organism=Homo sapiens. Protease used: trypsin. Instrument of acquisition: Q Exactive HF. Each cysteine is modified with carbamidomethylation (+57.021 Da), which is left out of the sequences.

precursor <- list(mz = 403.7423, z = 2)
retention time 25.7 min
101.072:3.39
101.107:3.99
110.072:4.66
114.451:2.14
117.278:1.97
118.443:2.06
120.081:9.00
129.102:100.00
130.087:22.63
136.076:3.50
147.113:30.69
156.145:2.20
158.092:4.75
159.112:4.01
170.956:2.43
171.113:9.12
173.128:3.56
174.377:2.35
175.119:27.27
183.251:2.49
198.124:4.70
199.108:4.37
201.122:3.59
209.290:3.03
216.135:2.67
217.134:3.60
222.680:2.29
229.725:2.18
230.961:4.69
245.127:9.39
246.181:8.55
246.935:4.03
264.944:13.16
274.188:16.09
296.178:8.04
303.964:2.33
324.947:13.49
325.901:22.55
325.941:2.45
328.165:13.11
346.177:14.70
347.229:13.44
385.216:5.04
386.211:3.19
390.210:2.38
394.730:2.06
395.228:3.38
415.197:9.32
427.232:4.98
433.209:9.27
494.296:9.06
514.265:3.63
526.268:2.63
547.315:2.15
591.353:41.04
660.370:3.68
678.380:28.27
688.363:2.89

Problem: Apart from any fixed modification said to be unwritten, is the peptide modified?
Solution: Negative.

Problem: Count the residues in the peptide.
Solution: The peptide is 7 residues long.

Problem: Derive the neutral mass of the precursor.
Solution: In daltons, 805.470, from (m/z − 1.00728) × 2.

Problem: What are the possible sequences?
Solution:
1. KSPFTVK [99%]

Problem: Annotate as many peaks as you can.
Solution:
- a1, 101.107
- Imm-F, 120.081
- y1-H2O, 129.102
- y1-NH3, 130.087
- y1, 147.113
- b2-H2O, 198.124
- b2-NH3, 199.108
- b2, 216.135
- y2, 246.181
- y5 2+, 296.178
- internal PFT-H2O, 328.165
- internal PFT, 346.177
- y3, 347.229
- prec-NH3 2+, 395.228
- internal SPFT, 433.209
- y4, 494.296
- y5, 591.353
- b6, 660.370
- y6, 678.380

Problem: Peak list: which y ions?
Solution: y1, y2, y3, y4, y5 and y6.

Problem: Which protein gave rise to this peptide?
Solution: Probable E3 ubiquitin-protein ligase HERC4 (HERC4, Q5GLZ8), residues 336 to 342.

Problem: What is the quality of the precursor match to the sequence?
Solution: The expected m/z is 403.7422, making the error +0.3 ppm.